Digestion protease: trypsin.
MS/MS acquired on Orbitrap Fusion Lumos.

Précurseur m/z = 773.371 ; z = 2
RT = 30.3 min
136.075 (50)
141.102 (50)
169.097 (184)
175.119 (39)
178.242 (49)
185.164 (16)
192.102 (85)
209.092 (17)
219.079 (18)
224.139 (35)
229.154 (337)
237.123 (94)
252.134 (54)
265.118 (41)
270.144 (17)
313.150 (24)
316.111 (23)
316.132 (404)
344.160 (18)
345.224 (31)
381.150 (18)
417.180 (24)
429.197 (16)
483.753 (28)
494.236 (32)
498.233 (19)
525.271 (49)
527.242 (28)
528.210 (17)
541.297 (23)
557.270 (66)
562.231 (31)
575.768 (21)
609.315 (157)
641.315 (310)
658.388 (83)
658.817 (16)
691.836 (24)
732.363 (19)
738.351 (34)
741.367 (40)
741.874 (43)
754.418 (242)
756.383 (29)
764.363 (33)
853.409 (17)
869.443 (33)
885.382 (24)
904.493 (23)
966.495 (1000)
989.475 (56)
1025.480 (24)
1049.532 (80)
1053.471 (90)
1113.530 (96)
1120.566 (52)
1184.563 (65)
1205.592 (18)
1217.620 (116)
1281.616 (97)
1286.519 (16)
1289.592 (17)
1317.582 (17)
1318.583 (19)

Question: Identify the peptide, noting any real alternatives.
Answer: YTPAM(+15.99)PDGRPSGAPL, 0.99

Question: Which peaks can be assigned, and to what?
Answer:
- y2, 229.154
- y6, 541.297
- y8, 754.418
- y9, 869.443
- y10, 966.495
- y10 2+, 483.753
- y11, 1113.530
- y11 2+, 557.270
- y12, 1184.563
- y13, 1281.616
- y13 2+, 641.315
- y14 2+, 691.836
- b2, 265.118
- b13, 1317.582
- y11-CH4SO, 1049.532
- y11-CH4SO 2+, 525.271
- y12-CH4SO, 1120.566
- y13-CH4SO, 1217.620
- y13-CH4SO 2+, 609.315
- b3-H2O, 344.160
- b5-H2O, 562.231
- a2, 237.123
- a13, 1289.592
- precursor-CH4SO 2+, 741.367
- precursor-H2O 2+, 764.363
- internal-PA-CO, 141.102
- internal-PA, 169.097
- internal-AM(+15.99), 219.079
- internal-TPA-H2O, 252.134
- internal-TPA, 270.144
- internal-PSGA, 313.150
- internal-PAM(+15.99), 316.132
- internal-TPAM(+15.99), 417.180
- internal-PAM(+15.99)PD, 528.210
- imm. Y, 136.075
- precursor-CH4SO 2+ 13C, 741.874
- b13 13C, 1318.583

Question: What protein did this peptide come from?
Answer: Formate acetyltransferase (pflB, A0A2G8I7X0), residues 607 to 621 (shared; other genes: 2).

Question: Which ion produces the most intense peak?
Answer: The identity of the m/z 966.495 peak is y10: the last 10 residues (PDGRPSGAPL), charge 1+.

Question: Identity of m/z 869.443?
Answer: m/z 869.443 is identified as y9, representing the last 9 residues (DGRPSGAPL), charge 1+.